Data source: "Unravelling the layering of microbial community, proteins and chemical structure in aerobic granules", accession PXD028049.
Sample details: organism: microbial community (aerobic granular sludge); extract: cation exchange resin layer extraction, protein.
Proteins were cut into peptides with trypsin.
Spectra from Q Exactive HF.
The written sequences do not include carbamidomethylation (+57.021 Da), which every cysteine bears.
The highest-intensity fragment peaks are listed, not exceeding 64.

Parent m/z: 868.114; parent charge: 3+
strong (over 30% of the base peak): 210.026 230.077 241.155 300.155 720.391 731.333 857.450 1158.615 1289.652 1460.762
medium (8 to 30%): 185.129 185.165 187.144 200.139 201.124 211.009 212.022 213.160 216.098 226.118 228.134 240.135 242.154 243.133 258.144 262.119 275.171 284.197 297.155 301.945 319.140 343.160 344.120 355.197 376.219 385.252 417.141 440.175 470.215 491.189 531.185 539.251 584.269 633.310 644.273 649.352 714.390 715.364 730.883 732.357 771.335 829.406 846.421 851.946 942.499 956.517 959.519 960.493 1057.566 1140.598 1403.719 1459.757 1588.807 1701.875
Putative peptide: (+27.99)-VINDNFGIIEGLMTTVHATTATQK [highly likely, 85%]
Molecular formula: C113H184N30O38S | Bond coverage: 16 of 23 | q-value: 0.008
Annotated peaks:
  275.171 y2
  376.219 y3
  649.352 y6
  720.391 y7
  857.450 y8
  956.517 y9
  1057.566 y10
  1158.615 y11
  1289.652 y12
  1459.757 y14
  1588.807 y15
  1701.875 y16
  241.155 b2
  355.197 b3
  584.269 b5
  731.333 b6
  258.144 y2-NH3
  1140.598 y11-H2O
  771.335 b7-NH3
  213.160 a2
  200.139 internal-IN-CO
  201.124 internal-TV
  228.134 internal-IN
  230.077 internal-ND
  243.133 internal-IE
  262.119 internal-NF
  284.197 internal-GII
  300.155 internal-IEG
  319.140 internal-NFG
  343.160 internal-IND
  344.120 internal-NDN
  491.189 internal-NDNF
  1460.762 y14 iso1